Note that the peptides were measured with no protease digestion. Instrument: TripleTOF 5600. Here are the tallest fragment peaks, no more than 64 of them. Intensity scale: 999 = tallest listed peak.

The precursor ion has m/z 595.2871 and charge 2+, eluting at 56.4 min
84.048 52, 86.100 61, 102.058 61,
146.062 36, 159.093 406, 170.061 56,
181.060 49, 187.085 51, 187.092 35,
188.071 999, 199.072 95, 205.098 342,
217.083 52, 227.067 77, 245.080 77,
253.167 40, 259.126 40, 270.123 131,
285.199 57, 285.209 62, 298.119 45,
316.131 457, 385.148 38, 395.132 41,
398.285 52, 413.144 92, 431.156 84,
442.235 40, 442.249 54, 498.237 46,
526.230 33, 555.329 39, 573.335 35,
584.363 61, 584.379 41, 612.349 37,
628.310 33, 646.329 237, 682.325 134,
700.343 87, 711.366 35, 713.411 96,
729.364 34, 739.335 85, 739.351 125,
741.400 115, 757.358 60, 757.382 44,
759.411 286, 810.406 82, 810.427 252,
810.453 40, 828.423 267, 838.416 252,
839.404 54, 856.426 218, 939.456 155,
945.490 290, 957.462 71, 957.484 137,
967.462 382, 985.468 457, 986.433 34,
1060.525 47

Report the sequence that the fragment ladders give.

Precursor: m/z 595.2871; charge: 2+; neutral mass: 1188.560 Da.

Here is the y series, read from the C-terminus and starting from water plus a proton (19.018):
y1 205.098: +186.080 = W
y(n) 646.329: +441.231 = a gap, left open
y(n) 759.411: +113.082 = L/I
y(n) 945.490: +186.079 = W
y(n) 1060.525: +115.035 = D
Gap between the last y ion and the whole peptide (MH+): 129.04 = E

Reading the b ions from the N-terminus, with a proton (1.007) as the start:
b2 245.080: +244.073 = a mass that would fit D + E, or M(+15.99) + P
b3 431.156: +186.076 = W
b5 700.343: +269.187 = a mass that would fit L/I + R
b6 757.358: +57.015 = G
b7 856.426: +99.068 = V
b8 985.468: +129.042 = E
Last b ion to MH+ minus water: 186.09 = W

b 700.343 plus y 646.329 differs from the neutral mass plus two protons by 156.10 = R

Record: peptide EDWIRGVEW, matched; mass 1188.556 Da, calculated. The ladders do not distinguish L from I.

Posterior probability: 0.99
Annotation: 159.093: immonium W; 187.085: y1-H2O; 205.098: y1; 217.083: a2; 227.067: b2-H2O; 245.080: b2; 316.131: y2-H2O; 413.144: b3-H2O; 431.156: b3; 526.230: b4-H2O; 628.310: y5-H2O; 646.329: y5; 682.325: b5-H2O; 700.343: b5; 729.364: a6; 739.351: b6-H2O; 741.400: y6-H2O; 757.358: b6; 759.411: y6; 838.416: b7-H2O; 839.404: b7-NH3; 856.426: b7; 945.490: y7; 967.462: b8-H2O; 985.468: b8; 1060.525: y8